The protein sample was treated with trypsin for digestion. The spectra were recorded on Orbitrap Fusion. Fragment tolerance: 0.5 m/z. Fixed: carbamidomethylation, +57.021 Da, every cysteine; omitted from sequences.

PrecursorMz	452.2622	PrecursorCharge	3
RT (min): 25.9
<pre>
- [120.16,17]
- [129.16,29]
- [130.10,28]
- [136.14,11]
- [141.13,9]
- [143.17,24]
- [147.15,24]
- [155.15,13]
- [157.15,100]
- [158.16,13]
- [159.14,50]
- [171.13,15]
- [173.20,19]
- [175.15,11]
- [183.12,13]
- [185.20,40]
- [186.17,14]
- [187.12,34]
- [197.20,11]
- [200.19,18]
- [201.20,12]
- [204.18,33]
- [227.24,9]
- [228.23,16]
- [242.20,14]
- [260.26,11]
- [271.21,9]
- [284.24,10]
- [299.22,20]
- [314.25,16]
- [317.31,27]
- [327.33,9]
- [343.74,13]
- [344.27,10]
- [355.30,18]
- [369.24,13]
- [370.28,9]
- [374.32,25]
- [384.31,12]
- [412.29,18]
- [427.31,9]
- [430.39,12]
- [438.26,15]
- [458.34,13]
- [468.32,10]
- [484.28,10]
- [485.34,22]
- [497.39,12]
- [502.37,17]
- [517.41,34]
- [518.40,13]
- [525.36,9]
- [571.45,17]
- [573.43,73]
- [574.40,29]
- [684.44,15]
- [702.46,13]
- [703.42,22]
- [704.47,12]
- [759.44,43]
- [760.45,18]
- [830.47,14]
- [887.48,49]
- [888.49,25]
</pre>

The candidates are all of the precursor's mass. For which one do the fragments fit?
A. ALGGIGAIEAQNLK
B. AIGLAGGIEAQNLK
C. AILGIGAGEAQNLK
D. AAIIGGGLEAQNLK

AILGIGAGEAQNLK, candidate C. Matched b and y ions stand at 10 for A, 9 for B, 13 for C and 8 for D.

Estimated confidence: very high, 99%
Identified fragments: 157.15 a2 | 573.43 y5 | 887.48 y9 | 759.44 y7 | 185.20 b2 | 129.16 y1-18 | 574.40 y5 iso1 | 374.32 y3 | 888.49 y9 iso1 | 147.15 y1 | 485.34 y4-17 | 760.45 y7 iso1 | 355.30 b4 | 502.37 y4 | 684.44 y6-18 | 242.20 y2-18 | 830.47 y8 | 702.46 y6 | 497.39 a6 | 260.26 y2 | 468.32 b5 | 427.31 b10^2 | 327.33 b8^2 or a4 | 525.36 b6